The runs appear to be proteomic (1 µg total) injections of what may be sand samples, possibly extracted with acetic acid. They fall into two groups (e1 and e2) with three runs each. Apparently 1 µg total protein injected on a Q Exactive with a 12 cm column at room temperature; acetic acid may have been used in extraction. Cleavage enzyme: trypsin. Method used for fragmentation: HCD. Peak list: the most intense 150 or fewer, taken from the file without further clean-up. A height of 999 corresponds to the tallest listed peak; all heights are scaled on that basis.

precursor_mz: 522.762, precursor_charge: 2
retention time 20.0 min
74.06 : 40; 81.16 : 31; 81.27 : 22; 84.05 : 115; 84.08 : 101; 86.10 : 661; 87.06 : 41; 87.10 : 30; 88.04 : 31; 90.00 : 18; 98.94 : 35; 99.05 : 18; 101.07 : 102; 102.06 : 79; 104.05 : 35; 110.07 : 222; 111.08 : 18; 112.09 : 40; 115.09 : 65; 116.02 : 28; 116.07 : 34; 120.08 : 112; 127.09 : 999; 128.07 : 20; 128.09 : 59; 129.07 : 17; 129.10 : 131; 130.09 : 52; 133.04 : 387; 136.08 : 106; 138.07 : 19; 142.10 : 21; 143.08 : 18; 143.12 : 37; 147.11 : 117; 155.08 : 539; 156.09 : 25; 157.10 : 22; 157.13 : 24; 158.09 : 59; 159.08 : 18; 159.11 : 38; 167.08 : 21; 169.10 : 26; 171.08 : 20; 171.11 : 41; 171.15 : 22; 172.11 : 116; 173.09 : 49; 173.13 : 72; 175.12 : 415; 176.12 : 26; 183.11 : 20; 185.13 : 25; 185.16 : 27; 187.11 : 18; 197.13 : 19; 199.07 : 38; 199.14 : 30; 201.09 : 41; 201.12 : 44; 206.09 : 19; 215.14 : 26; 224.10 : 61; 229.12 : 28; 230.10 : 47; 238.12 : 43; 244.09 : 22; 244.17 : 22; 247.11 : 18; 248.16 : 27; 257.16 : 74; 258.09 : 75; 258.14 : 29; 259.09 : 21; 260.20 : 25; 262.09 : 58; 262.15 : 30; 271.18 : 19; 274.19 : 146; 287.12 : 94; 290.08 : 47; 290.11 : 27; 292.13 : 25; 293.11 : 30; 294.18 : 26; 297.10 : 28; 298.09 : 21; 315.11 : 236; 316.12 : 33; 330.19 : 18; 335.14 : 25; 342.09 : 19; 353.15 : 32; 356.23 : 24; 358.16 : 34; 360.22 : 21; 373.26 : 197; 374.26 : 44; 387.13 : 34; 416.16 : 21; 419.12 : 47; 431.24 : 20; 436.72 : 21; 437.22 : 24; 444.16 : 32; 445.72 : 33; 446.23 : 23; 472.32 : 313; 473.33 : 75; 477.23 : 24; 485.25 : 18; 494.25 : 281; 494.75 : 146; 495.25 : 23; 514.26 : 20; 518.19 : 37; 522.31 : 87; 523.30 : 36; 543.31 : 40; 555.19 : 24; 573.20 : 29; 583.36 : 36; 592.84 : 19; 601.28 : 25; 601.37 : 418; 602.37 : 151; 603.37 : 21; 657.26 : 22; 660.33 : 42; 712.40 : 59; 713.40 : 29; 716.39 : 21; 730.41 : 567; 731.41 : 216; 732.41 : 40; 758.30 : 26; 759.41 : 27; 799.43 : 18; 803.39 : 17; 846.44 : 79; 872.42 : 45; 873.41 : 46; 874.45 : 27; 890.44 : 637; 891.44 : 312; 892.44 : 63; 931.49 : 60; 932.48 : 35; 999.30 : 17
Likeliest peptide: GPC[Carbamidomethyl]EEVVVR
Estimated probability: 99%
Modified residues: carbamidomethylation on C3
Monoisotopic mass: 1043.5070 Da
Share of listed intensity explained: 66%
Observed mass: 1043.509 Da
Fragment annotation:
- y1 +R, 175.12
- y2 +V, 274.19
- y3 +V, 373.26
- y4 +V, 472.32
- y5 +E, 601.37
- y6 +E, 730.41
- y7 +C[Carbamidomethyl], 890.44
- y7^2, 445.72
- y8^2 +P, 494.25
- b2 +GP, 155.08
- b3 +C[Carbamidomethyl], 315.11
- b4 +E, 444.16
- b5 +E, 573.20
- y1-NH3, 158.09
- y2-NH3, 257.16
- y3-NH3, 356.23
- y5-H2O, 583.36
- y6-H2O, 712.40
- y7-H2O, 872.42
- y7-NH3, 873.41
- y7-H2O^2, 436.72
- y7-NH3^2, 437.22
- y8-H2O^2, 485.25
- b3-H2O, 297.10
- b5-H2O, 555.19
- a2, 127.09
- a3, 287.12
- a4, 416.16
- int VV-CO, 171.15
- int VV, 199.14
- int EV-CO, 201.12
- int EV, 229.12
- int PC[Carbamidomethyl]-CO, 230.10
- int PC[Carbamidomethyl], 258.09
- int EE, 259.09
- int C[Carbamidomethyl]E-CO, 262.09
- int C[Carbamidomethyl]E, 290.08
- int EEV, 358.16
- int PC[Carbamidomethyl]E, 387.13
- int C[Carbamidomethyl]EE, 419.12
- int C[Carbamidomethyl]EEV, 518.19
- immonium E-H2O, 84.05
- immonium E, 102.06
- immonium R-NH3, 112.09
- immonium C(cam), 133.04
- a2 iso1, 128.09
- b2 iso1, 156.09
- y1 iso1, 176.12
- b3 iso1, 316.12
- y3 iso1, 374.26
- y7^2 iso1, 446.23
- y4 iso1, 473.33
- y8^2 iso1, 494.75
- y8^2 iso2, 495.25
- y5 iso1, 602.37
- y5 iso2, 603.37
- y6-H2O iso1, 713.40
- y6 iso1, 731.41
- y6 iso2, 732.41
- y7 iso1, 891.44
- y7 iso2, 892.44